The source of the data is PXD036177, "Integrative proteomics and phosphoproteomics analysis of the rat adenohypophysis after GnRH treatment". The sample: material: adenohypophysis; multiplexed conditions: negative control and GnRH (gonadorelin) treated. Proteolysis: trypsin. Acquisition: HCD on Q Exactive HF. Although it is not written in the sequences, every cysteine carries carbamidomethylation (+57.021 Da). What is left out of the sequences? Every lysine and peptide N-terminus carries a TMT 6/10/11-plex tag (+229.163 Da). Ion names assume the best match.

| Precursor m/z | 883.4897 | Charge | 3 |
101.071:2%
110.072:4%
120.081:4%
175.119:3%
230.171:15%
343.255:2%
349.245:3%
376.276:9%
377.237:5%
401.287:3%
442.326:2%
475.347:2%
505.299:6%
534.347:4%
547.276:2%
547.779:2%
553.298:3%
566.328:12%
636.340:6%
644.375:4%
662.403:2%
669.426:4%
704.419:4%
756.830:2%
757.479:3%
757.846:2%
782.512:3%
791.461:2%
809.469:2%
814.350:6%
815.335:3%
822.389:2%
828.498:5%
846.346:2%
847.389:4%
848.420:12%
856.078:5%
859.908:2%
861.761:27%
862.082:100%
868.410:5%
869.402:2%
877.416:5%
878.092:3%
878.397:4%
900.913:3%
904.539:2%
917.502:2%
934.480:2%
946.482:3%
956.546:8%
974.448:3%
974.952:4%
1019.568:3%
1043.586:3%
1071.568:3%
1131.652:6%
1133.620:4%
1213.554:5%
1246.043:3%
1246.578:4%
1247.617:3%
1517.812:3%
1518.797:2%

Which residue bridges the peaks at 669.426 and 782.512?
A gap of 113.086 fits leucine or isoleucine (L/I), residue mass 113.084.

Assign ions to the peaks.
y1 +K = 376.276, y2 +V = 475.347, y4 +GH = 669.426, y5 +I = 782.512, y8 +PHD = 1131.652, y8(2+) = 566.328, b1 +I = 343.255, b2 +V = 442.326, b4 +FD = 704.419, b5 +S = 791.461, b6 +I = 904.539, b7 +D = 1019.568, b8 +N = 1133.620, b12 = 1517.812, immonium H = 110.072, immonium F = 120.081, cleaved tag = 230.171

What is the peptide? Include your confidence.
1. IVFDSIDNLEAAPHDIGHVK (confidence 99%)

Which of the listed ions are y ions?
y1, y2, y4, y5 and y8.

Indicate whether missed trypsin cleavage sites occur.
None.

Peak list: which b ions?
b1, b2, b4, b5, b6, b7, b8 and b12.

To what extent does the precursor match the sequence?
The computed m/z is 883.4865; the error is therefore +3.7 ppm.